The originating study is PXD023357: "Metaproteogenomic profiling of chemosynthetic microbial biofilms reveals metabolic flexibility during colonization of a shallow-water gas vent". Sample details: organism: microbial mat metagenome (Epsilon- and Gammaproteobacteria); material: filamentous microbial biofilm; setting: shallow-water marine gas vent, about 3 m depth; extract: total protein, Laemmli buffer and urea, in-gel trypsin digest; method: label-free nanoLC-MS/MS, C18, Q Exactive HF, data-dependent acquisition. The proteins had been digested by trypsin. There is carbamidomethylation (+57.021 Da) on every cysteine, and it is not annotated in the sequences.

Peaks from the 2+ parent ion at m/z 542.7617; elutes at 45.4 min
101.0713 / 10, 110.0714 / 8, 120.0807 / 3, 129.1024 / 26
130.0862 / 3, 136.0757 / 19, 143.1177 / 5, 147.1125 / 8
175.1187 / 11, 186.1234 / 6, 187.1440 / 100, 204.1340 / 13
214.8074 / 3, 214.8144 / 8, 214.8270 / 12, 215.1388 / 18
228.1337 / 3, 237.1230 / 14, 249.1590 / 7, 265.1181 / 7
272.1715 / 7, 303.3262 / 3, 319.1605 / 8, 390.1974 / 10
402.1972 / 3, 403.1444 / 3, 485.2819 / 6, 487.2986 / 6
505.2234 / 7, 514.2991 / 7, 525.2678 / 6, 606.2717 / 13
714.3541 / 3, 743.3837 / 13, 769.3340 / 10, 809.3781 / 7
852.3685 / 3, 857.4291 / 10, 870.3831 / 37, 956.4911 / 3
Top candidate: TITYTDGEGK (99%)
Share of listed intensity explained: 66% | Backbone bonds with an ion: 7 of 9 | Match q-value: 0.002 | Measured neutral mass: 1083.509 Da
Labelled peaks:
* 129.1024 = y1-H2O
* 130.0862 = y1-NH3
* 136.0757 = Imm-Y
* 147.1125 = y1
* 186.1234 = y2-H2O
* 187.1440 = a2
* 204.1340 = y2
* 215.1388 = b2
* 237.1230 = internal TY-CO
* 265.1181 = internal TY
* 390.1974 = y4
* 403.1444 = internal TDGE
* 505.2234 = y5
* 606.2717 = y6
* 769.3340 = y7
* 852.3685 = y8-H2O
* 870.3831 = y8